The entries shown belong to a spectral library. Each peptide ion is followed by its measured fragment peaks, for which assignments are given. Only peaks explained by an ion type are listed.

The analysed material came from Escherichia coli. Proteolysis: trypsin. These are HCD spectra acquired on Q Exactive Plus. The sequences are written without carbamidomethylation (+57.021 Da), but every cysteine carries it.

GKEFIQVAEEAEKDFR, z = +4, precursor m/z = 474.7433
143.118:24 internal VA-CO, 158.092:3 y1-NH3, 171.113:14 internal VA, 173.091:9 internal AE-CO, 175.119:11 y1, 186.123:12 b2, 201.087:16 internal AE, 242.149:3 internal IQ
277.119:3 internal EF, 297.155:4 b3-H2O, 300.156:3 internal VAE, 315.166:4 b3, 322.187:100 y2, 330.130:3 internal AEE, 434.240:3 a4, 437.216:8 y3
438.716:3 y7-H2O(2+), 447.719:16 y7(2+), 462.235:20 b4, 503.237:10 y8-H2O(2+), 512.243:8 y8(2+), 547.758:40 y9(2+), 565.311:4 y4, 575.322:11 b5
597.292:20 y10(2+), 652.318:3 y11-H2O(2+), 652.808:18 y11-NH3(2+), 661.321:3 y11(2+), 694.354:12 y5, 703.382:8 b6, 765.390:19 y6, 894.432:15 y7
1023.468:5 y8, 1094.521:7 y9
Probability correct: 99%

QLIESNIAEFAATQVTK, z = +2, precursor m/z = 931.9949
129.102:5 y1-H2O, 130.086:3 y1-NH3, 147.113:7 y1, 214.155:39 a2, 217.082:3 internal ES, 224.139:7 b2-H2O, 225.123:4 b2-NH3, 228.133:4 internal NI
230.113:3 internal TQ, 242.150:37 b2, 243.135:16 internal IE, 248.161:15 y2, 337.226:10 b3-H2O, 338.208:19 b3-NH3, 347.231:5 y3, 355.234:31 b3
466.267:6 b4-H2O, 467.252:14 b4-NH3, 475.287:6 y4, 484.278:6 b4, 576.335:21 y5, 647.375:17 y6, 667.349:5 b6-H2O, 668.326:7 b6-NH3
718.408:23 y7, 780.427:12 b7-H2O, 781.405:32 b7-NH3, 865.475:32 y8, 922.998:45 precursor-H2O(2+), 994.524:32 y9, 1065.554:100 y10, 1178.636:18 y11
1292.682:18 y12, 1379.716:35 y13, 1508.759:53 y14, 1621.854:30 y15
Probability correct: 99%

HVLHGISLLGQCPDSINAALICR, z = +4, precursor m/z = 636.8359
175.119:25 y1, 183.112:6 internal IS-H2O, 185.165:10 internal VL-CO, 186.088:21 internal GQ, 201.123:21 internal IS, 213.087:24 internal PD, 213.160:6 internal VL, 272.653:12 b5(2+)
282.108:32 internal PDS-H2O, 299.173:11 internal LGQ, 300.119:28 internal PDS, 318.123:6 y2-NH3, 329.192:12 b6(2+), 335.150:23 y2, 346.119:6 internal GQC, 363.705:29 b7-H2O(2+)
372.710:23 b7(2+), 373.117:11 internal CPD, 420.248:29 b8-H2O(2+), 429.253:37 b8(2+), 448.234:59 y3, 485.795:21 b9(2+), 514.306:14 b10(2+), 527.245:12 internal PDSIN
561.317:62 y4, 578.337:32 b11(2+), 615.315:6 y11(2+), 632.354:81 y5, 657.382:15 b6, 658.349:42 b12(2+), 703.390:41 y6, 764.395:10 b14(2+)
798.903:18 b15-H2O(2+), 800.403:20 y7-NH3, 807.904:15 b15(2+), 817.434:100 y7, 839.487:11 b8-H2O, 857.502:23 b8, 930.517:12 y8, 970.579:21 b9
1017.555:17 y9, 1027.603:10 b10, 1155.659:14 b11, 1229.626:19 y11, 1315.697:15 b12
Probability correct: 99%

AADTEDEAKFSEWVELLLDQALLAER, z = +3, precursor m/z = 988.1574
159.091:46 immonium W, 175.118:28 y1, 304.161:32 y2, 313.186:30 internal QAL, 375.197:62 y3, 471.252:15 y4-NH3, 601.364:36 y5, 672.402:31 y6
740.811:23 b13(2+), 790.347:16 b14(2+), 800.458:39 y7, 854.865:24 b15(2+), 915.484:100 y8, 1028.567:100 y9, 1141.654:43 y10, 1254.736:16 y11
1294.538:31 b12, 1383.779:22 y12, 1480.613:14 b13
Probability correct: 99%